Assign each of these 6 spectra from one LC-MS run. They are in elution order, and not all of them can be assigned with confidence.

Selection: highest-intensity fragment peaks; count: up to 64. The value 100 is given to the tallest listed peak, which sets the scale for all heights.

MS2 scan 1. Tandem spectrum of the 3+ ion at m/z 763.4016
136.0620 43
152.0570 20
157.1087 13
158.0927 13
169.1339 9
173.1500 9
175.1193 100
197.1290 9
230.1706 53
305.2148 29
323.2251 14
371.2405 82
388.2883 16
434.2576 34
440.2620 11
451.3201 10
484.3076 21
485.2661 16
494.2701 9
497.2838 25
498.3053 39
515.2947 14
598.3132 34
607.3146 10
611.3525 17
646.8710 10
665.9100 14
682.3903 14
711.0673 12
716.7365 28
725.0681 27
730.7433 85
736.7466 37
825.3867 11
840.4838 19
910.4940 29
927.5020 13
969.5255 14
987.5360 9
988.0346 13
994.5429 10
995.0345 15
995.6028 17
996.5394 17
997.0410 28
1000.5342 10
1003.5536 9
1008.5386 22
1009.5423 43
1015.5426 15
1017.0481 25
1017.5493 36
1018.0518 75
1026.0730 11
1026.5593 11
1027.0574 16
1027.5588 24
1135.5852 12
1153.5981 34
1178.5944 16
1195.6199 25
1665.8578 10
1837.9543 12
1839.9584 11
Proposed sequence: (tmtpro)-EK(tmtpro)EPEAASSRGS(ph)PVR
Posterior probability: 90%
Runners-up: (tmtpro)-EK(tmtpro)EPEAASS(ph)RGSPVR, 5%
Ions assigned (top candidate): y1 at 175.1193 | y3 at 371.2405 | b1 at 434.2576 | b3 at 995.6028 | b3++ at 498.3053 | b5++ at 611.3525 | b6++ at 646.8710 | b7++ at 682.3903 | y1-H2O at 157.1087 | y1-NH3 at 158.0927 | y4-H3PO4 at 440.2620 | y5-H3PO4 at 497.2838 | y10-H3PO4 at 969.5255 | y10-H3PO4++ at 485.2661 | y12-H3PO4 at 1195.6199 | y12-H3PO4++ at 598.3132 | b12-H3PO4++ at 910.4940 | precursor-H3PO4+++ at 730.7433 | whole tag at 305.2148

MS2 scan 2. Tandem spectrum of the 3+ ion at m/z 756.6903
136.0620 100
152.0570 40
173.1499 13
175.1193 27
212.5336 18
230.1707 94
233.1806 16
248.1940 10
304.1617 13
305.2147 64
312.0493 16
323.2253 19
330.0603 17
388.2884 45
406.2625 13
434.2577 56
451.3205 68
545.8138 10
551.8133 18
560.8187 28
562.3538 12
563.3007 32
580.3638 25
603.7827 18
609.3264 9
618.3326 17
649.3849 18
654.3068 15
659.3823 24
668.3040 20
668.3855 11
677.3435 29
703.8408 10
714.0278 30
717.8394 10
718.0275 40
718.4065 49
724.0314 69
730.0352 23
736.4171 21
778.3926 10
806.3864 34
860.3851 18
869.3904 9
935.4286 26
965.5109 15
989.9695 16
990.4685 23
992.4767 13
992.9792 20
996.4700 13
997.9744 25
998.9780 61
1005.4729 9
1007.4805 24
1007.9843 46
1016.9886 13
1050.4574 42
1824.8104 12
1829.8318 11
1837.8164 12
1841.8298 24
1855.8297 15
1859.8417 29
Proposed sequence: (tmtpro)-EENEEDREVSS(ph)EK(tmtpro)
Posterior probability: 90%
Runners-up: (tmtpro)-EENEEDREVS(ph)SEK(tmtpro), 5%
Ions assigned (top candidate): y1 at 451.3205 | y2 at 580.3638 | b1 at 434.2577 | b2 at 563.3007 | b3 at 677.3435 | b4 at 806.3864 | b5 at 935.4286 | b6 at 1050.4574 | b7++ at 603.7827 | b8++ at 668.3040 | b9++ at 717.8394 | y2-H2O at 562.3538 | y3-H3PO4 at 649.3849 | y4-H3PO4 at 736.4171 | y7-H3PO4++ at 560.8187 | y8-H3PO4++ at 618.3326 | b12-H3PO4++ at 860.3851 | a1 at 406.2625 | a4 at 778.3926 | precursor-H3PO4+++ at 724.0314 | whole tag at 305.2147

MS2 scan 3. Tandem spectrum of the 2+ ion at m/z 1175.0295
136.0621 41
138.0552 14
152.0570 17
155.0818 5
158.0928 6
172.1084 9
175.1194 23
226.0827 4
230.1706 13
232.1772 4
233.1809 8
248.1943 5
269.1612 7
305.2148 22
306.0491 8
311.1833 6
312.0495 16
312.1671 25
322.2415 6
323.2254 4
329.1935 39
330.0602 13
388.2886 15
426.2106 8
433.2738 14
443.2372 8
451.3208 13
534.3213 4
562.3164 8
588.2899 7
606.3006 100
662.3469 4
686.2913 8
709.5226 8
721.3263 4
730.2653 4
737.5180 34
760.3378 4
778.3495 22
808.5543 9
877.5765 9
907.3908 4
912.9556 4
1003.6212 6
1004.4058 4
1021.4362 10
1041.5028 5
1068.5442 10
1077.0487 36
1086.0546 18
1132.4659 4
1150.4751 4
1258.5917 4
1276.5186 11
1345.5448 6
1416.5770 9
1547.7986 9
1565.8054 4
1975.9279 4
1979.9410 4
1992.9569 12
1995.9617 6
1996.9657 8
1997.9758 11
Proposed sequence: (tmtpro)-K(tmtpro)AS(ph)GS(ph)ENEGDYNPGR
Posterior probability: 99%
Runners-up: nothing close
Ions assigned: y1 at 175.1194 | y3 at 329.1935 | y4 at 443.2372 | y5 at 606.3006 | y6 at 721.3263 | y7 at 778.3495 | y8 at 907.3908 | y9 at 1021.4362 | y10 at 1150.4751 | b1 at 737.5180 | b2 at 808.5543 | y1-NH3 at 158.0928 | y3-H2O at 311.1833 | y3-NH3 at 312.1671 | y4-NH3 at 426.2106 | y7-H2O at 760.3378 | y9-NH3 at 1004.4058 | y10-H2O at 1132.4659 | y12-H3PO4 at 1276.5186 | b3-H3PO4 at 877.5765 | a1 at 709.5226 | internal PG at 155.0818 | whole tag at 305.2148

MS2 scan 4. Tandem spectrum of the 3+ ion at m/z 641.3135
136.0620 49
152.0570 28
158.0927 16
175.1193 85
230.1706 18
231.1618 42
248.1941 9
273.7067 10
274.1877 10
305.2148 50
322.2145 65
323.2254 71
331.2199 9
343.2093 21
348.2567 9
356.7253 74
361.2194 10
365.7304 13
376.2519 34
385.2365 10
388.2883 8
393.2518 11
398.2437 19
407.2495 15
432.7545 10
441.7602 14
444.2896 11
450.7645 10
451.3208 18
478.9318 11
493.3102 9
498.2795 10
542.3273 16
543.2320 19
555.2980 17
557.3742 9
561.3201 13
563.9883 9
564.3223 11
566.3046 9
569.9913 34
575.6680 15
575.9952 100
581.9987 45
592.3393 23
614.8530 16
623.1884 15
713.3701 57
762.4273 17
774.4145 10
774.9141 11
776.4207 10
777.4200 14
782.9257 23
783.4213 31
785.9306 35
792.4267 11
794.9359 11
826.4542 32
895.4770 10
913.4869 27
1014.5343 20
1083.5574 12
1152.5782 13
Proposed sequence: (tmtpro)-RLS(ph)S(ph)TSLASGHSVR
Posterior probability: 60%
Runners-up: (tmtpro)-RLS(ph)ST(ph)SLASGHSVR, 30%; (tmtpro)-RLS(ph)STS(ph)LASGHSVR, 5%
Ions assigned (top candidate): y1 at 175.1193 | y2 at 274.1877 | y3 at 361.2194 | y4 at 498.2795 | y5 at 555.2980 | y7 at 713.3701 | y8 at 826.4542 | y9 at 913.4869 | y10 at 1014.5343 | b1++ at 231.1618 | y1-NH3 at 158.0927 | y3-H2O at 343.2093 | y9-H2O at 895.4770 | y11-H3PO4 at 1083.5574 | b2-NH3 at 557.3742 | b3-H3PO4++ at 322.2145 | whole tag at 305.2148

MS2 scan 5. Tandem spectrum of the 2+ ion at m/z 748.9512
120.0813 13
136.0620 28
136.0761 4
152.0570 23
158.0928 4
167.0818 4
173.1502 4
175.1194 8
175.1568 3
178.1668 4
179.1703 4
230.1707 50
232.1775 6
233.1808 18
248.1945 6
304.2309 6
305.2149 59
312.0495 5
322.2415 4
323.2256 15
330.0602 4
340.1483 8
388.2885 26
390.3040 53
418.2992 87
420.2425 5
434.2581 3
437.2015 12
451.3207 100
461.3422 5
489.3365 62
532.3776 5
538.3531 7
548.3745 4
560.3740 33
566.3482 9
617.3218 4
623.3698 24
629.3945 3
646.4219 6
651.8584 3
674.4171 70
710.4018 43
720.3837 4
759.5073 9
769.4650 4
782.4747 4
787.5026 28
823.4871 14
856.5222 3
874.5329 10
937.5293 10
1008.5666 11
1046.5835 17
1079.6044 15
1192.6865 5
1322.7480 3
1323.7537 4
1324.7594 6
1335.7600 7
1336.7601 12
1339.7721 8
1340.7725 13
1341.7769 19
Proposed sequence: (tmtpro)-LAANISGDK(tmtpro)
Posterior probability: 99%
Runners-up: nothing close
Ions assigned: y1 at 451.3207 | y2 at 566.3482 | y3 at 623.3698 | y4 at 710.4018 | y5 at 823.4871 | y6 at 937.5293 | y7 at 1008.5666 | y8 at 1079.6044 | b1 at 418.2992 | b2 at 489.3365 | b3 at 560.3740 | b4 at 674.4171 | b5 at 787.5026 | b6 at 874.5329 | b8 at 1046.5835 | b6-H2O at 856.5222 | a1 at 390.3040 | a2 at 461.3422 | a3 at 532.3776 | a4 at 646.4219 | a5 at 759.5073 | whole tag at 305.2149

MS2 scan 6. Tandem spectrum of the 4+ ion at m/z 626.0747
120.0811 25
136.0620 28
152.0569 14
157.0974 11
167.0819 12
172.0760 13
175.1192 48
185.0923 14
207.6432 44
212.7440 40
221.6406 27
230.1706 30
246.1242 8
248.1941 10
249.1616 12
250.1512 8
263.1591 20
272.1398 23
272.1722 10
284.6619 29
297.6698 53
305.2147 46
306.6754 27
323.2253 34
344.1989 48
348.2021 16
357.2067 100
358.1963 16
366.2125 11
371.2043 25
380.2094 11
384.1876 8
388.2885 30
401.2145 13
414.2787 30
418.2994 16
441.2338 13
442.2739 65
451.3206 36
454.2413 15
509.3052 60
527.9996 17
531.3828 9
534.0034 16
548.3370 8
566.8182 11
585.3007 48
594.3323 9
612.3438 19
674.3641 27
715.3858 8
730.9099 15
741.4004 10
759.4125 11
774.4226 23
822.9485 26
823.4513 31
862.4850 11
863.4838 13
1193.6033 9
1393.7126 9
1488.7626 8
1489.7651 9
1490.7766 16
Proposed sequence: (tmtpro)-HT(ph)SFPSLSQDK(tmtpro)PSPER
Posterior probability: 85%
Runners-up: (tmtpro)-HTS(ph)FPSLSQDK(tmtpro)PSPER, 15%
Ions assigned (top candidate): y1 at 175.1192 | y3 at 401.2145 | y5 at 585.3007 | y6++ at 509.3052 | y7++ at 566.8182 | y9++ at 674.3641 | y10++ at 730.9099 | y11++ at 774.4226 | y12++ at 822.9485 | b1 at 442.2739 | b1++ at 221.6406 | y3-NH3 at 384.1876 | b2-H3PO4++ at 263.1591 | b3-H3PO4 at 612.3438 | b3-H3PO4++ at 306.6754 | b4-H3PO4 at 759.4125 | b4-H3PO4++ at 380.2094 | a1 at 414.2787 | immonium F at 120.0811 | whole tag at 305.2147 | y12++ isotope at 823.4513

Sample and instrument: The sample under study is from Mus musculus. Conditions of this sample: run type: fraction series; material: leukemia cells from xenograft; health: CRLF2-rearranged Ph-like B-cell acute lymphoblastic leukemia; treatment: ruxolitinib in vivo; extract: TiO2 phosphopeptide enrichment; mixed channels: ruxolitinib 0, 3, 7, 28, 56 days in two xenograft models; fraction: 3. The proteins had been digested by trypsin. The spectra come from Q Exactive HF, and fragmentation was by HCD.